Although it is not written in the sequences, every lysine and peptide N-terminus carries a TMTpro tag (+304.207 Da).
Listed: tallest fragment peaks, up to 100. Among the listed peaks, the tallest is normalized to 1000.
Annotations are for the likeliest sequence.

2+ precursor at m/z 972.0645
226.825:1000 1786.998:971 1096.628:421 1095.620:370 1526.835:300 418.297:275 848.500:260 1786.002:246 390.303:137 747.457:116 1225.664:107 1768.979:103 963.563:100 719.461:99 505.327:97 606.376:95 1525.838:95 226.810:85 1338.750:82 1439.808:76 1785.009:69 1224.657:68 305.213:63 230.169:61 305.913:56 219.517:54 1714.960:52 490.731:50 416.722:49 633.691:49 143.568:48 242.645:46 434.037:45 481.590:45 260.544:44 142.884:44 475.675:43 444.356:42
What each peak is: 1095.620 is y10, 1224.657 is y11 +E, 1525.838 is y14 +STL, 418.297 is b1 +L, 505.327 is b2 +S, 606.376 is b3 +T, 719.461 is b4 +L, 848.500 is b5 +E, 1768.979 is b14, 390.303 is a1, 963.563 is precursor-NH3++, 305.213 is tag ion, 1096.628 is y10 isotope
Candidate: LSTLEPNINLLQAGR
Confidence: 90%
Modifications: only the fixed ones; Molecular formula: C79[13C]7H148N22[15N]2O26; Matched intensity: 37%; Protein's organism: Bdellovibrio bacteriovorus

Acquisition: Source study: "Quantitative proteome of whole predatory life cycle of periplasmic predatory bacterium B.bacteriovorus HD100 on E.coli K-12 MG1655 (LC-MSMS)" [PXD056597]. The sample derives from Bdellovibrio bacteriovorus HD100. Proteins were proteolysed with trypsin. Source instrument: Orbitrap Fusion Lumos.